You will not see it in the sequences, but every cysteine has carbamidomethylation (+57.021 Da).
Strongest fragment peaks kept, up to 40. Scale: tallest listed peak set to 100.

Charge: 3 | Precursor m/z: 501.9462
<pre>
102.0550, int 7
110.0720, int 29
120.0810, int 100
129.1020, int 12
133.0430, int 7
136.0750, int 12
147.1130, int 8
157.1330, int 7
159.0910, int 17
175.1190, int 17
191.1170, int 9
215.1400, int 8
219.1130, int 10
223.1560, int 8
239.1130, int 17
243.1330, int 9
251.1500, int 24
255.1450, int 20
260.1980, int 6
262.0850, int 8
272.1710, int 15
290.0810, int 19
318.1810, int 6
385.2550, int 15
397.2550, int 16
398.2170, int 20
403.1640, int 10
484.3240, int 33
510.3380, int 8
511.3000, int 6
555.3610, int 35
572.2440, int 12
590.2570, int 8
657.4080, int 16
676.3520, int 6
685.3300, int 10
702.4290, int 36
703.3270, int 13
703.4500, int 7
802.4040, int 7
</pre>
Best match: THTSYLVFAVLPR [99%]
Modified residues: none
Elemental formula: C71H110N18O18
Mass error: -5.2 ppm
Protein: tRNA (adenine(58)-N(1))-methyltransferase catalytic subunit TRM61 (NCU04196, Q7S7Q5)
Interpreted peaks: 110.0720 imm. H, 120.0810 imm. F, 136.0750 imm. Y, 175.1190 y1+, 191.1170 internal FA-CO, 219.1130 internal FA, 239.1130 b2+, 255.1450 y2-NH3+, 272.1710 y2+, 318.1810 internal VFA, 385.2550 y3+, 484.3240 y4+, 555.3610 y5+, 572.2440 b5-H2O+, 590.2570 b5+, 685.3300 b6-H2O+, 702.4290 y6+, 802.4040 b7+

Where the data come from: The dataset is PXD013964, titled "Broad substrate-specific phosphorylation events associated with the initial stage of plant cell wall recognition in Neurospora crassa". Source species: Neurospora crassa. Sample details: strain: FGSC 2489; genotype: wild type; medium: Vogel's salts, pre-grown on 2% sucrose; treatment: glucomannodextrins; dose: 2 mM; time: 2 minute. The digestion used trypsin. Instrument for these spectra: Q Exactive.